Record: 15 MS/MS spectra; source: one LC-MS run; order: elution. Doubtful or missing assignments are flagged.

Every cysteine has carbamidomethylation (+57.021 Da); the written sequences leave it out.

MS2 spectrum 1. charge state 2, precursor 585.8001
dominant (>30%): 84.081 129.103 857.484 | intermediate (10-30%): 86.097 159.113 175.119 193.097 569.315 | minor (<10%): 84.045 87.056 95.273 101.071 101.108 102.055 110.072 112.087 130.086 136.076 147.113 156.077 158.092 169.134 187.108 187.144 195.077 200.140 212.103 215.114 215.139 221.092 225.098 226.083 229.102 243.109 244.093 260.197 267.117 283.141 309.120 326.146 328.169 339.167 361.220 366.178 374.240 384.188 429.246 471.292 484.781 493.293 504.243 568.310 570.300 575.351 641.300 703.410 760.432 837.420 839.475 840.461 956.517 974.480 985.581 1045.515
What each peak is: 147.113 is y1 | 504.243 is y4 | 641.300 is y5 | 837.420 is y7 | 221.092 is b2 | 129.103 is y1-H2O | 130.086 is y1-NH3 | 193.097 is a2 | 84.045 is immonium E-H2O | 84.081 is immonium K-NH3 | 86.097 is immonium L/I | 87.056 is immonium N | 101.108 is immonium K | 102.055 is immonium E | 110.072 is immonium H | 136.076 is immonium Y
Putative peptide: GYLPVHNNEK
Assignment confidence: 0.90
Close rivals: -
Modifications: none
Precursor error: +2.3 ppm
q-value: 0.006
Measured neutral mass: 1169.586 Da

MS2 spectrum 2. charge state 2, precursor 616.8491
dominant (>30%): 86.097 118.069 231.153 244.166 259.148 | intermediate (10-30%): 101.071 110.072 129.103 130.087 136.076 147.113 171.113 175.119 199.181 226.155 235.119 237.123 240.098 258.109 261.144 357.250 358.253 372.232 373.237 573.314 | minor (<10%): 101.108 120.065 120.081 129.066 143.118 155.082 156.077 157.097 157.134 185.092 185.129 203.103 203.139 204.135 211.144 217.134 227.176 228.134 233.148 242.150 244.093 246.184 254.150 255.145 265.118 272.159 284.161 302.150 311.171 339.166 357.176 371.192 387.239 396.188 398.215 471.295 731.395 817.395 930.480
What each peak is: 147.113 is y1 | 398.215 is y3 | 731.395 is y6 | 227.176 is b2 | 129.103 is y1-H2O | 130.087 is y1-NH3 | 199.181 is a2 | 86.097 is immonium L/I | 101.071 is immonium Q | 101.108 is immonium K | 110.072 is immonium H | 120.081 is immonium F
Putative peptide: LLQFPHVHNK
Assignment confidence: 0.90
Close rivals: -
Modifications: none
Precursor error: +0.9 ppm
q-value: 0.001
Measured neutral mass: 1231.684 Da

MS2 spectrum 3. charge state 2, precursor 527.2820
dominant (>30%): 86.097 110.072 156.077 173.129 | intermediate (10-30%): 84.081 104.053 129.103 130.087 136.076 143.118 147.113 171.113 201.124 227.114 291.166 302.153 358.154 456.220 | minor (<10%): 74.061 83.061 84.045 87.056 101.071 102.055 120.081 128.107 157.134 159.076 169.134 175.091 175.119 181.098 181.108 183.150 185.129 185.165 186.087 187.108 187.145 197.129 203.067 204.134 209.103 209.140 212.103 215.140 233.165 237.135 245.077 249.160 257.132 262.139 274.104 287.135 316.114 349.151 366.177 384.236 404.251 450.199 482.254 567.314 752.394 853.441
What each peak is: 147.113 is y1 | 204.134 is y2 | 291.166 is y3 | 404.251 is y4 | 567.314 is y5 | 752.394 is y7 | 853.441 is y8 | 201.124 is b2 | 129.103 is y1-H2O | 130.087 is y1-NH3 | 187.108 is y2-NH3 | 173.129 is a2 | 287.135 is int(TGQ) | 349.151 is int(GQY) | 450.199 is int(TGQY) | 74.061 is immonium T | 84.045 is immonium Q-NH3 | 84.081 is immonium K-NH3 | 86.097 is immonium L/I | 101.071 is immonium Q | 136.076 is immonium Y
Putative peptide: SLTGQYLSGK
Assignment confidence: 0.99
Close rivals: -
Modifications: none
Precursor error: -0.7 ppm
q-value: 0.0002
Protein's organism: Staphylococcus aureus
Measured neutral mass: 1052.549 Da

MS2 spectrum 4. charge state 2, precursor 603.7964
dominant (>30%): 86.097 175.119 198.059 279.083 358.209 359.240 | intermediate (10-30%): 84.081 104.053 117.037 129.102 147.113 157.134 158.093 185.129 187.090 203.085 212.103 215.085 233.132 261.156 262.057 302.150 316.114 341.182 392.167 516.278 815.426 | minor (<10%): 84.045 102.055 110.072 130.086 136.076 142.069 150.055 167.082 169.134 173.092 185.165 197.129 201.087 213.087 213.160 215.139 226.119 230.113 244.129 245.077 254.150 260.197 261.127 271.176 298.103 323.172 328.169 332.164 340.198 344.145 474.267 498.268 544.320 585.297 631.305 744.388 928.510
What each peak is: 147.113 is y1 | 261.156 is y2 | 358.209 is y3 | 516.278 is y5 | 631.305 is y6 | 744.388 is y7 | 815.426 is y8 | 928.510 is y9 | 279.083 is b2 | 392.167 is b3 | 129.102 is y1-H2O | 130.086 is y1-NH3 | 244.129 is y2-NH3 | 340.198 is y3-H2O | 341.182 is y3-NH3 | 498.268 is y5-H2O | 215.085 is b2-CH4SO | 328.169 is b3-CH4SO | 332.164 is int(M[+15.9949]IA) | 84.081 is immonium K-NH3 | 86.097 is immonium L/I | 104.053 is immonium M
Putative peptide: MM[+15.9949]IALDGTPNK
Assignment confidence: 0.65
Close rivals: M[+15.9949]MIALDGTPNK (confidence 0.35)
Measured neutral mass: 1205.578 Da

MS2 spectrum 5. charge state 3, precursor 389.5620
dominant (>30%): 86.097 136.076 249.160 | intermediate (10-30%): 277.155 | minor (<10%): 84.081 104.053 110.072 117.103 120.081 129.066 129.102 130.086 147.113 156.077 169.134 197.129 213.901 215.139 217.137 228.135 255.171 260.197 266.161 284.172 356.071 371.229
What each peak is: 147.113 is y1 | 284.172 is y2 | 228.135 is b2 | 129.102 is y1-H2O | 130.086 is y1-NH3 | 266.161 is y2-H2O | 84.081 is immonium K-NH3 | 86.097 is immonium L/I | 104.053 is immonium M | 110.072 is immonium H
Putative peptide: VQIMGGIAIHK
Assignment confidence: 0.90
Close rivals: -
Modifications: none
Precursor error: +0.0 ppm
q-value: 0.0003
Protein's organism: Staphylococcus aureus
Measured neutral mass: 1165.664 Da

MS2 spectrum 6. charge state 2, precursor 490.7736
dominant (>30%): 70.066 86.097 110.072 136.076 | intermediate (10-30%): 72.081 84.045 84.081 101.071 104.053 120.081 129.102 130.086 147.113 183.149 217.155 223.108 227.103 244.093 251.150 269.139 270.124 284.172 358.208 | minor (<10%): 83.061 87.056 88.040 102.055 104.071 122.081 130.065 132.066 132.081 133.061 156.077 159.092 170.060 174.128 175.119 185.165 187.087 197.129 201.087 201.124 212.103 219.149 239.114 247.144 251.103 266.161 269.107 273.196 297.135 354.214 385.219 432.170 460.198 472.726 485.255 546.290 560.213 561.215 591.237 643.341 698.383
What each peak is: 147.113 is y1 | 358.208 is y3 | 546.290 is y5 | 643.341 is y6 | 129.102 is y1-H2O | 130.086 is y1-NH3 | 84.045 is a1 | 197.129 is a2 | 70.066 is immonium P | 84.081 is immonium K-NH3 | 86.097 is immonium L/I | 87.056 is immonium N | 101.071 is immonium Q
Putative peptide: [-17.0265]-QLLPSTPNK
Assignment confidence: 0.98
Close rivals: -
Modifications: cyclisation to pyroglutamate on the N-terminus
Precursor error: -1.2 ppm
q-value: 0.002
Protein's organism: Staphylococcus aureus
Measured neutral mass: 979.533 Da

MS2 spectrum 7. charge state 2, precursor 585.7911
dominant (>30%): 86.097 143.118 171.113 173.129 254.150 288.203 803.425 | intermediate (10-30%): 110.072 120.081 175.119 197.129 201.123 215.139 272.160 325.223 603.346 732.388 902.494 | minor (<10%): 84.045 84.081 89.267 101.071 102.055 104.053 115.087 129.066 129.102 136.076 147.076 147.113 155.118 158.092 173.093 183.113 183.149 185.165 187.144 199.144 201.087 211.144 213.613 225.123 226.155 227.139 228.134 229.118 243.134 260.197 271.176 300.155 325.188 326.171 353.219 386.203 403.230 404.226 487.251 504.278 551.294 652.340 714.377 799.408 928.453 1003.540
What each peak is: 175.119 is y1 | 404.226 is y3 | 551.294 is y4 | 652.340 is y5 | 799.408 is y6 | 928.453 is y7 | 243.134 is b2 | 158.092 is y1-NH3 | 225.123 is b2-H2O | 102.055 is a1 | 215.139 is a2 | 84.045 is immonium E-H2O | 86.097 is immonium L/I | 101.071 is immonium Q | 120.081 is immonium F
Putative peptide: EIEFTFTQR
Assignment confidence: 0.99
Close rivals: -
Modifications: none
Precursor error: -3.4 ppm
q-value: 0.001
Protein's organism: Staphylococcus aureus
Measured neutral mass: 1169.568 Da

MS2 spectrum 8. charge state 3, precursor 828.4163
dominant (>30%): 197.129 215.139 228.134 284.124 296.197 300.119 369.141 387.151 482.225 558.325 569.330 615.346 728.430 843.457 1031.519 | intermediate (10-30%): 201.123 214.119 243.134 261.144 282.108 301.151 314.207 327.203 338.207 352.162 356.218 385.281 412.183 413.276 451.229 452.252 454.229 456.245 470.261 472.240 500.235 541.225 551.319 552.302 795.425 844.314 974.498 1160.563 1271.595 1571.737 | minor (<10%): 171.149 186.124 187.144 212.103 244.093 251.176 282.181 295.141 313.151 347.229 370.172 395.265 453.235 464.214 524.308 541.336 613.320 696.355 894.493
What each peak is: 347.229 is y3 | 558.325 is y5 | 615.346 is y6 | 728.430 is y7 | 843.457 is y8 | 974.498 is y9 | 1031.519 is y10 | 1160.563 is y11 | 1571.737 is y15 | 215.139 is b2 | 314.207 is b3 | 413.276 is b4 | 1271.595 is y12-NH3 | 197.129 is b2-H2O | 296.197 is b3-H2O | 395.265 is b4-H2O | 894.493 is b9-H2O | 187.144 is a2 | 385.281 is a4 | 201.123 is int(TV) | 212.103 is int(PN) | 244.093 is int(DQ) | 282.108 is int(PSD-H2O) | 282.181 is int(IPA) | 284.124 is int(PAD) | 295.141 is int(PNT-H2O) | 300.119 is int(PSD) | 313.151 is int(PNT) | 370.172 is int(GPNT) | 387.151 is int(PSDS) | 412.183 is int(PADQ) | 500.235 is int(PSDSI) | 541.225 is int(PADQE)
Putative peptide: ITVVPSDSIPADQEGMDIGPNTVK
Assignment confidence: 0.99
Close rivals: -
Modifications: none
Precursor error: +0.4 ppm
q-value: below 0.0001
Measured neutral mass: 2482.227 Da

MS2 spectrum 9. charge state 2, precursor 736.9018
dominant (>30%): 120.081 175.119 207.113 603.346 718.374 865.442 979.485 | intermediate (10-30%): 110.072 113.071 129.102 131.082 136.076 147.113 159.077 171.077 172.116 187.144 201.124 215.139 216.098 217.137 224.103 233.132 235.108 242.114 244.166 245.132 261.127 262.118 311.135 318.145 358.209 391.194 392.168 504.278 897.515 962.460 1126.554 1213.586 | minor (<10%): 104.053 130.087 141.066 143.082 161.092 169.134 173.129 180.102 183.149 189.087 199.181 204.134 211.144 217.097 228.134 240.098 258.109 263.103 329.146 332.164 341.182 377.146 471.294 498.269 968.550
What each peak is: 147.113 is y1 | 244.166 is y2 | 358.209 is y3 | 471.294 is y4 | 897.515 is y8 | 968.550 is y9 | 245.132 is b2 | 392.168 is b3 | 129.102 is y1-H2O | 130.087 is y1-NH3 | 341.182 is y3-NH3 | 217.137 is a2 | 104.053 is immonium M
Putative peptide: MLM[+15.9949]LAAQNILNPK
Assignment confidence: 0.75
Close rivals: M[+15.9949]LMLAAQNILNPK (confidence 0.20)
Measured neutral mass: 1471.789 Da
Likely interfering peptide: ASTSFNFDVLSER (2+, m/z 736.85): 159.077 is b2 | 175.119 is y1 | 391.194 is y3 | 504.278 is y4 | 603.346 is y5 | 718.374 is y6 | 865.442 is y7 | 979.485 is y8 | 1126.554 is y9 | 1213.586 is y10

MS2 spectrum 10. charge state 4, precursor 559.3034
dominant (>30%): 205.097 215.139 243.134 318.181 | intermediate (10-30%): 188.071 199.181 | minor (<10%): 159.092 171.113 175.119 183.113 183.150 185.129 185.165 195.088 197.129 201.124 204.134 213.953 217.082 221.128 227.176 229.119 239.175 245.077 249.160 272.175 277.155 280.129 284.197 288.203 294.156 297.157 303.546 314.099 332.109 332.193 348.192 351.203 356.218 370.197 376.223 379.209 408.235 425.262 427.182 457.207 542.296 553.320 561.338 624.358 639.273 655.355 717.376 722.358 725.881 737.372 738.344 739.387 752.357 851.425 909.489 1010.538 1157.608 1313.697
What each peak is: 175.119 is y1 | 288.203 is y2 | 425.262 is y3 | 553.320 is y4 | 624.358 is y5 | 739.387 is y6 | 370.197 is y6(2+) | 909.489 is y8 | 1010.538 is y9 | 1157.608 is y10 | 1313.697 is y12 | 725.881 is y13(2+) | 227.176 is b2 | 408.235 is y3-NH3 | 722.358 is y6-NH3 | 199.181 is a2
Putative peptide: ILLDESIHGVFTGLDAQHLR
Assignment confidence: 0.99
Close rivals: -
Modifications: none
Precursor error: -0.5 ppm
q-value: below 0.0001
Measured neutral mass: 2233.184 Da

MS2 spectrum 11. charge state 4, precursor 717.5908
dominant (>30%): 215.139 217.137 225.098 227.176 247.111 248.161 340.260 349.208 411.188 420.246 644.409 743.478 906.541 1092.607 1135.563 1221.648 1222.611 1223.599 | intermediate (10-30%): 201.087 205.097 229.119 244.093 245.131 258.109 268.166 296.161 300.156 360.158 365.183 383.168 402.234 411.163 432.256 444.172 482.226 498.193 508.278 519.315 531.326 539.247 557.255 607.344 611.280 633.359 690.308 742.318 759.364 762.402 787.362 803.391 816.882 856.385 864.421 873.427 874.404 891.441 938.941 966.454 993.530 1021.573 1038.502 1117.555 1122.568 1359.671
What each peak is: 248.161 is y2 | 349.208 is y3 | 420.246 is y4 | 519.315 is y5 | 633.359 is y6 | 762.402 is y7 | 891.441 is y8 | 1038.502 is y9 | 1135.563 is y10 | 1222.611 is y11 | 1359.671 is y12 | 759.364 is y14(2+) | 816.882 is y15(2+) | 873.427 is y16(2+) | 938.941 is y17(2+) | 201.087 is b2 | 557.255 is b6 | 402.234 is y4-H2O | 1117.555 is y10-H2O | 864.421 is y16-H2O(2+) | 296.161 is b3-H2O | 411.188 is b4-H2O | 482.226 is b5-H2O | 539.247 is b6-H2O | 787.362 is b8-H2O | 874.404 is b9-H2O | 244.093 is int(DAG) | 300.156 is int(AID) | 360.158 is int(MID) | 383.168 is int(ASHS) | 411.163 is int(DASH)
Putative peptide: EAIDAGFTSVMIDASHSPFEENVATTK
Assignment confidence: 0.99
Close rivals: -
Modifications: none
Precursor error: +0.3 ppm
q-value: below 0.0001
Protein's organism: Staphylococcus aureus
Measured neutral mass: 2866.334 Da
Likely interfering peptide: TIEADYVLVTVGR (2+, m/z 718.39): 215.139 is b2 | 432.256 is y4 | 531.326 is y5 | 644.409 is y6 | 743.478 is y7 | 906.541 is y8 | 1021.573 is y9 | 1092.607 is y10 | 1221.648 is y11

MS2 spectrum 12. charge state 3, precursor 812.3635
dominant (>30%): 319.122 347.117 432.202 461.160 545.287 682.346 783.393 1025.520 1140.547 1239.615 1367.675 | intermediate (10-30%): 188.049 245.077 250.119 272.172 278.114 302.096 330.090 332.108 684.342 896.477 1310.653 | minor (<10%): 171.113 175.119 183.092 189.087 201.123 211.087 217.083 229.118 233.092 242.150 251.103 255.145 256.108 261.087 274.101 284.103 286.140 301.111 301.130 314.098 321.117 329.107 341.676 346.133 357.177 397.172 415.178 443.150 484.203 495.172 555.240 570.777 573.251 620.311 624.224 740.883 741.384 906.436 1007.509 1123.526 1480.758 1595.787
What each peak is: 175.119 is y1 | 272.172 is y2 | 432.202 is y3 | 545.287 is y4 | 682.346 is y5 | 341.676 is y5(2+) | 783.393 is y6 | 896.477 is y7 | 1025.520 is y8 | 1140.547 is y9 | 570.777 is y9(2+) | 1239.615 is y10 | 620.311 is y10(2+) | 1310.653 is y11 | 1367.675 is y12 | 684.342 is y12(2+) | 1480.758 is y13 | 740.883 is y13(2+) | 1595.787 is y14 | 906.436 is y16(2+) | 347.117 is b2 | 461.160 is b3 | 624.224 is b4 | 255.145 is y2-NH3 | 415.178 is y3-NH3 | 1007.509 is y8-H2O | 1123.526 is y9-NH3 | 329.107 is b2-H2O | 443.150 is b3-H2O | 319.122 is a2 | 171.113 is int(LG) | 189.087 is int(SE-CO) | 201.123 is int(DL-CO) | 217.083 is int(SE) | 229.118 is int(DL) | 233.092 is int(YS-H2O) | 242.150 is int(LGA) | 245.077 is int(ED) | 250.119 is int(NY-CO) | 251.103 is int(YS) | 278.114 is int(NY) | 286.140 is int(DLG) | 301.130 is int(WN) | 314.098 is int(SED-H2O) | 332.108 is int(SED) | 357.177 is int(DLGA) | 495.172 is int(YSED) | 741.384 is y13(2+) iso1
Putative peptide: CWNYSEDLGAVDELTHLCPR
Assignment confidence: 0.99
Close rivals: -
Modifications: only the fixed ones
Precursor error: +0.2 ppm
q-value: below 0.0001
Measured neutral mass: 2434.069 Da

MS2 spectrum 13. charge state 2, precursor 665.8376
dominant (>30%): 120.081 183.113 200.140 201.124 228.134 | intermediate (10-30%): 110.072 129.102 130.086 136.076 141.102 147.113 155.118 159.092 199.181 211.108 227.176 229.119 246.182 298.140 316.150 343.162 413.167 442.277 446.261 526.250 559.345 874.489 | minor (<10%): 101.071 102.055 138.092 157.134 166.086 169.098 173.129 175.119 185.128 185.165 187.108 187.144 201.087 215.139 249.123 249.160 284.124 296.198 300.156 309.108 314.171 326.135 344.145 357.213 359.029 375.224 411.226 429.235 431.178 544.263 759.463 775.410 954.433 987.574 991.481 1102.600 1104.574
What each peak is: 147.113 is y1 | 229.119 is b2 | 129.102 is y1-H2O | 130.086 is y1-NH3 | 187.108 is y2-NH3 | 211.108 is b2-H2O | 102.055 is a1 | 201.124 is a2 | 120.081 is immonium F
Putative peptide: EVIAGFDFTFGK
Assignment confidence: 0.60
Close rivals: -
Measured neutral mass: 1329.661 Da

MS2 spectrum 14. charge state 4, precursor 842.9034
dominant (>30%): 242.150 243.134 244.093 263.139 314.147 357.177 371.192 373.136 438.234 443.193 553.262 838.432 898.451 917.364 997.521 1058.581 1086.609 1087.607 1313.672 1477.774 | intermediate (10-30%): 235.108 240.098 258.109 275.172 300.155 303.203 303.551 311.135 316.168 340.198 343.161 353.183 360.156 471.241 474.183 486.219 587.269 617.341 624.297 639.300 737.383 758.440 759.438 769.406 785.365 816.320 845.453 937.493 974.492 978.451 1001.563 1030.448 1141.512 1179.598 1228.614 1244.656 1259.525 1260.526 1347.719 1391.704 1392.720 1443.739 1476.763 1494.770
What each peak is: 275.172 is y3 | 438.234 is y4 | 553.262 is y5 | 624.297 is y6 | 737.383 is y7 | 838.432 is y8 | 937.493 is y9 | 1179.598 is y11 | 314.147 is b3
Putative peptide: GQQINEGDFAPDFTVLDNDLNQVTLADYAGK
Assignment confidence: 0.90
Close rivals: -
Modifications: none
Precursor error: +0.0 ppm
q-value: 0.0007
Protein's organism: Staphylococcus aureus
Measured neutral mass: 3367.584 Da

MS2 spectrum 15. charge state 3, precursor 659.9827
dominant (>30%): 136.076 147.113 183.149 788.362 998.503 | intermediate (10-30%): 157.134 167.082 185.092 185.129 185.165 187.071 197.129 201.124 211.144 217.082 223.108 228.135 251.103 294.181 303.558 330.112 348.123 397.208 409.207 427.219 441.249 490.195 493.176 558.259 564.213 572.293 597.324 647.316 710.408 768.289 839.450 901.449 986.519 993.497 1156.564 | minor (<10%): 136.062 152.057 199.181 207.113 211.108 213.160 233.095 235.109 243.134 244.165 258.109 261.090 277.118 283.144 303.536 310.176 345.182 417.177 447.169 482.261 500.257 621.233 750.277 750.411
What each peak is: 147.113 is y1 | 294.181 is y2 | 441.249 is y3 | 572.293 is y4 | 788.362 is y6 | 901.449 is y7 | 998.503 is y8 | 261.090 is b2 | 348.123 is b3 | 768.289 is b7 | 597.324 is y10-NH3(2+) | 330.112 is b3-H2O | 493.176 is b4-H2O | 564.213 is b5-H2O | 621.233 is b6-H2O | 750.277 is b7-H2O | 233.095 is a2 | 183.149 is int(PL-CO) | 185.165 is int(IV-CO) | 187.071 is int(GE) | 197.129 is int(VP) | 201.124 is int(LS) | 207.113 is int(YA-CO) | 211.144 is int(PL) | 213.160 is int(IV) | 217.082 is int(SE) | 223.108 is int(SY-CO) | 235.109 is int(YA) | 243.134 is int(EI) | 251.103 is int(SY) | 258.109 is int(AGE) | 427.219 is int(PLSE) | 558.259 is int(PLSEM) | 136.076 is immonium Y
Putative peptide: EMSYAGEIVPLSEMFFK
Assignment confidence: 0.99
Close rivals: -
Modifications: none
Precursor error: -0.1 ppm
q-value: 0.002
Protein's organism: Staphylococcus aureus
Measured neutral mass: 1976.926 Da

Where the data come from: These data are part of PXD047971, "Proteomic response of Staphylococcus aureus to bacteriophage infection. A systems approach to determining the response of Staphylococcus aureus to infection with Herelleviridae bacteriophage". Organism(s): Staphylococcus aureus. Conditions of this sample: strain: SA191REV (sequence type 239); material: cells; medium: LB. Digestion: trypsin. Mass spectrometer used: Q Exactive HF.